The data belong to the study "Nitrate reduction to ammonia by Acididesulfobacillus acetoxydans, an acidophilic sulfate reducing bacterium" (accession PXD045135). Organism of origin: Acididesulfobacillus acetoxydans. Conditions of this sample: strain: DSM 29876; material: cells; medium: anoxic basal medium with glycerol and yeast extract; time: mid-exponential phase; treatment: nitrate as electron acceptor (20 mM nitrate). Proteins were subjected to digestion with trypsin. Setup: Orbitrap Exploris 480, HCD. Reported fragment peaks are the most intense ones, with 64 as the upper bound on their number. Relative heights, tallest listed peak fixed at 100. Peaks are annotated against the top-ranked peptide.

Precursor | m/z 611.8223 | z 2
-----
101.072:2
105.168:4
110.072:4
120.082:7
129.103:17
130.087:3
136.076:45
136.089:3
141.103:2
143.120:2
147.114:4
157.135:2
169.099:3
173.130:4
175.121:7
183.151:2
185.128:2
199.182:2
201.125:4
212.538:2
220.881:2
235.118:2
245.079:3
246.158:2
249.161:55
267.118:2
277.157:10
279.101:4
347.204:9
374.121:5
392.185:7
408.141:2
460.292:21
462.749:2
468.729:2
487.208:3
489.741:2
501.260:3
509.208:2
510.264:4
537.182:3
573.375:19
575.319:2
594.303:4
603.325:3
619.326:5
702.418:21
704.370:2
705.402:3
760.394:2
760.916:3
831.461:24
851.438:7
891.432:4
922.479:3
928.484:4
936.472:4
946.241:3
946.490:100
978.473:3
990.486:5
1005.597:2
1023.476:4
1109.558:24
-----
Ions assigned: 175.121 y1, 246.158 y2, 347.204 y3, 460.292 y4, 573.375 y5, 702.418 y6, 831.461 y7, 946.490 y8, 1109.558 y9, 277.157 b2, 392.185 b3, 928.484 y8-H2O, 249.161 a2, 245.079 internal DE, 279.101 internal YD, 374.121 internal DEE, 408.141 internal YDE, 487.208 internal DEEI, 537.182 internal YDEE, 136.076 imm Y
Suggested sequence: LYDEEILTAR
Confidence: very high
Competing matches: none
Molecular formula: C54H87N13O19; Theoretical neutral mass: 1221.6241 Da; Precursor mass error: +4.8 ppm; Backbone bonds with an ion: 9 of 9; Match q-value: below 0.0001; Source protein: Transcriptional regulator CtsR (DEACI_0689, A0A8S0X3F1)